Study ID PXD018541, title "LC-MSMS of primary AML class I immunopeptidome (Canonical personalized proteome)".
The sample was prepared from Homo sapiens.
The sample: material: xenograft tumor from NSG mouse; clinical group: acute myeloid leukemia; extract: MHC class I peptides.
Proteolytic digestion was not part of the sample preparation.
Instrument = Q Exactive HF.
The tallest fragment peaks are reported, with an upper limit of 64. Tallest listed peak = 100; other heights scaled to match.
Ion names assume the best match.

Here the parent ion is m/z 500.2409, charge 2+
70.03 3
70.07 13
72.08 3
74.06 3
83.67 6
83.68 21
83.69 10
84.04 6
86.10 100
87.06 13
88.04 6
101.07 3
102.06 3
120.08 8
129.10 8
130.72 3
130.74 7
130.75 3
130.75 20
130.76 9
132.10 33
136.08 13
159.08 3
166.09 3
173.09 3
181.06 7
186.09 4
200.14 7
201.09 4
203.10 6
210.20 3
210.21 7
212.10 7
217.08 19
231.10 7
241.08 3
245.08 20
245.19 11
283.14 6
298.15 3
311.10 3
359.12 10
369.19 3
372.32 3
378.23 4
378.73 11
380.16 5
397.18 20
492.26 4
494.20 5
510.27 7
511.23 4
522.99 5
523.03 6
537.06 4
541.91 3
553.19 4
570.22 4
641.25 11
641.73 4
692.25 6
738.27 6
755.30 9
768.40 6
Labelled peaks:
| m/z | ion |
|---|---|
| 70.07 | immonium P |
| 84.04 | immonium E-H2O |
| 86.10 | immonium L/I |
| 87.06 | immonium N |
| 88.04 | a1 |
| 102.06 | immonium E |
| 132.10 | y1 |
| 186.09 | int. NA |
| 212.10 | int. NP |
| 217.08 | a2 |
| 245.08 | b2 |
| 245.19 | y2 |
| 283.14 | int. PNA |
| 359.12 | b3 |
| 397.18 | int. NPNA |
| 510.27 | int. PNANL |
| 553.19 | b5-NH3 |
| 570.22 | b5 |
| 641.25 | b6 |
| 738.27 | b7-NH3 |
| 755.30 | b7 |
Possible peptides:
1) DENPNANLL (confident, 99%)
Chemical formula: C41H66N12O17 | Calculated mass: 998.4669 Da | Explained intensity: 56% | Cleavages seen: 6 of 8 | Organism: Homo sapiens | Precursor neutral mass: 998.467 Da | Order not shown by the fragments: D1-E2, P4-N5